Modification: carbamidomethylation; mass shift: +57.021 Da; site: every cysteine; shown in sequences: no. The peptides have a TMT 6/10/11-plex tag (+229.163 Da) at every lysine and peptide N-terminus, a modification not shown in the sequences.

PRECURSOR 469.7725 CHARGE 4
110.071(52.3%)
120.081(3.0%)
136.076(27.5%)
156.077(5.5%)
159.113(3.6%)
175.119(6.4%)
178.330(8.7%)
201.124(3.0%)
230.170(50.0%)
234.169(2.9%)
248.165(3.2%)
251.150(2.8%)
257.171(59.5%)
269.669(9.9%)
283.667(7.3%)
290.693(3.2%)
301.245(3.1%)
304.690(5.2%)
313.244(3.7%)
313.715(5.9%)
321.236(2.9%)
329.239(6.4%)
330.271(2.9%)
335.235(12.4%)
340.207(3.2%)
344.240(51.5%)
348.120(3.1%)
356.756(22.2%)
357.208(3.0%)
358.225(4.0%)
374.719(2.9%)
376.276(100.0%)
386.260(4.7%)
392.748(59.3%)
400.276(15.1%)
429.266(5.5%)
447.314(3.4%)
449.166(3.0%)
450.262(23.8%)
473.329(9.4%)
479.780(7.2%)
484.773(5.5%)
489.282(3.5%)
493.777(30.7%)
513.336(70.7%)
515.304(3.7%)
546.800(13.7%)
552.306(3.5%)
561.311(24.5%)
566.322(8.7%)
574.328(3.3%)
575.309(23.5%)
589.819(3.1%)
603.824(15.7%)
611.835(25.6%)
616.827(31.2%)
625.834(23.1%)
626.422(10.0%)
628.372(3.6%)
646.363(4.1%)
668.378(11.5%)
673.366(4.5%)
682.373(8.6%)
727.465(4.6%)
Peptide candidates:
1. VALRN[+0.9840]DSYTLHK | 90%
Mods: deamidation on N5 | Elemental formula: C78[13C]8H140N20[15N]2O24 | Explained intensity: 68% | Protein match: 26S proteasome regulatory subunit 8 (PSMC5, P62195) | Position in protein: 114-125 | Protein's organism: Homo sapiens | Precursor neutral mass: 1875.061 Da | Order not fixed by the main ion series: L3-R4
Fragment matches:
376.276  y1
513.336  y2
257.171  y2++
626.422  y3
313.715  y3++
727.465  y4
489.282  y6++
546.800  y7++
329.239  b1
400.276  b2
335.235  b4++
392.748  b5++
450.262  b6++
493.777  b7++
575.309  b8++
625.834  b9++
682.373  b10++
484.773  b7-H2O++
616.827  b9-H2O++
673.366  b10-H2O++
301.245  a1
251.150  internal LH
110.071  immonium H
136.076  immonium Y
230.170  cleaved tag

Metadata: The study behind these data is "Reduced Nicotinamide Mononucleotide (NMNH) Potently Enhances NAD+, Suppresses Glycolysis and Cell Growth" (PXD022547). Taxonomy: Homo sapiens. Experimental condition: material: cultured cells. Proteins were digested with trypsin. Acquisition: HCD on Orbitrap Fusion Lumos.